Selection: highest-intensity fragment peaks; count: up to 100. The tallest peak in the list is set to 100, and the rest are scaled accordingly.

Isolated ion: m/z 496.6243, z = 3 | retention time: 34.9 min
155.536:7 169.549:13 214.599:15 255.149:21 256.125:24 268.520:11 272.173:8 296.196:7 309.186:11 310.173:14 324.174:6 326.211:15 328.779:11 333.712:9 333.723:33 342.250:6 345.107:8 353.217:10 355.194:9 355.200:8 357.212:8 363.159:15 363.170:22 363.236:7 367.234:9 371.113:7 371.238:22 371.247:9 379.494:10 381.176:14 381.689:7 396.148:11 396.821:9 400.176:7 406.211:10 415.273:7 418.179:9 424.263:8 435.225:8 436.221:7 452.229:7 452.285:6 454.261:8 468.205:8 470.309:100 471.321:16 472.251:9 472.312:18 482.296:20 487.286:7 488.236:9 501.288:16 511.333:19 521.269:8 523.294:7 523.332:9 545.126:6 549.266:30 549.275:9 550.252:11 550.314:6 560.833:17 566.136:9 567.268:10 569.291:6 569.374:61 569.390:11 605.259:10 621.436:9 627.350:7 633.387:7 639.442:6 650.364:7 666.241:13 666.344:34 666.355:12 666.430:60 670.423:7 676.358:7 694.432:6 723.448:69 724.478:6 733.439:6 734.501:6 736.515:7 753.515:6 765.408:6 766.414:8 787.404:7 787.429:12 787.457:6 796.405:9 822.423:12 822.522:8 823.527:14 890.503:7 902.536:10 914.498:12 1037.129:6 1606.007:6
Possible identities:
#1 DPPASVVVGPVVVPR | secure, 99%
PTMs: none; Formula: C68H114N18O19; Precursor error: +0.2 ppm; Bonds covered: 10 of 14; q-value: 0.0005; Protein match: Alpha-2-HS-glycoprotein (Ahsg, P29699); Species: Mus musculus; Order not shown by the fragments: D1-A4, P14-R15
Interpreted peaks:
255.149  y2-NH3
272.173  y2
296.196  int. PVV
333.723  y6²⁺
353.217  int. VVGP
355.194  int. PASV
357.212  int. ASVV
363.170  b4-H2O
371.238  y3
381.176  b4
454.261  int. PASVV
468.205  b5
470.309  y4
549.266  b6-H2O
567.268  b6
569.374  y5
666.344  b7
666.430  y6
723.448  y7
765.408  b8
822.423  b9
822.522  y8

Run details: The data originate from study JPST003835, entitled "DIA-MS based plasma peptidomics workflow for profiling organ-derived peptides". The sample is from Mus musculus. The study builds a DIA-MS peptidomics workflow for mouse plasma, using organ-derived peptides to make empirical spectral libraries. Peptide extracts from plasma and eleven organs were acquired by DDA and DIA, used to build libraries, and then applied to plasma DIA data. Sample conditions: material: plasma; extract: endogenous peptide extract. The peptides went into the measurement without being digested by a protease. MS instrument: timsTOF HT.